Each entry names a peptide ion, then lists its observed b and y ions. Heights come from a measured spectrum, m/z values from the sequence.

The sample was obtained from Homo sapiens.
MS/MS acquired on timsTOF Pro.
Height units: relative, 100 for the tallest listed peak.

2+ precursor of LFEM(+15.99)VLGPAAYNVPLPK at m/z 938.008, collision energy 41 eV
1485.813,44.4 = y14
1239.710,28.2 = y12
1126.625,77.4 = y11
1069.604,27.4 = y10
1045.539,50.8 = b10
974.502,46.8 = b9
903.464,25.0 = b8
901.514,54.1 = y8
830.477,58.9 = y7
806.412,46.8 = b7
749.390,75.8 = b6
667.414,73.4 = y6
636.306,76.6 = b5
553.371,64.5 = y5
537.238,49.2 = b4
454.302,43.6 = y4
390.202,90.3 = b3
261.160,100.0 = b2

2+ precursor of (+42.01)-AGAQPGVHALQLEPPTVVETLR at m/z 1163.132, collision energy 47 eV
1411.733,85.5 = b14
1314.680,75.0 = b13
1185.637,14.5 = b12
1072.553,8.1 = b11
1011.583,50.8 = y9
944.495,52.4 = b10
914.531,39.5 = y8
817.478,34.7 = y7
518.293,100.0 = y4

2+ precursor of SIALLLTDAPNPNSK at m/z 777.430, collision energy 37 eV
1353.737,41.9 = y13
1282.700,44.4 = y12
1169.616,33.1 = y11
1056.532,95.6 = y10
943.448,93.1 = y9
898.524,36.9 = b9
842.400,63.1 = y8
827.487,20.0 = b8
727.373,61.9 = y7
712.460,36.3 = b7
656.336,64.4 = y6
611.413,53.1 = b6
559.283,22.5 = y5
498.329,100.0 = b5
445.241,56.9 = y4
385.245,65.0 = b4
348.188,38.7 = y3
272.160,75.0 = b3

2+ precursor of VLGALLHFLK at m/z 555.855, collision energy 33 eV
1011.635,28.0 = y9
964.598,21.8 = b9
898.551,100.0 = y8
841.529,19.7 = y7
770.492,24.4 = y6
704.445,18.9 = b7
657.408,33.9 = y5
544.324,35.2 = y4
407.265,9.1 = y3
270.181,30.6 = b3

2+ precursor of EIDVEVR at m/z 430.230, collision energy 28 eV
730.409,38.5 = y6
617.325,100.0 = y5
586.272,17.7 = b5
502.298,85.9 = y4
403.230,96.9 = y3
274.187,57.8 = y2

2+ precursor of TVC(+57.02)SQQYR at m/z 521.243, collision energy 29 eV
841.362,47.7 = y6
681.331,100.0 = y5
594.299,60.9 = y4
466.241,65.6 = y3
448.186,70.3 = b4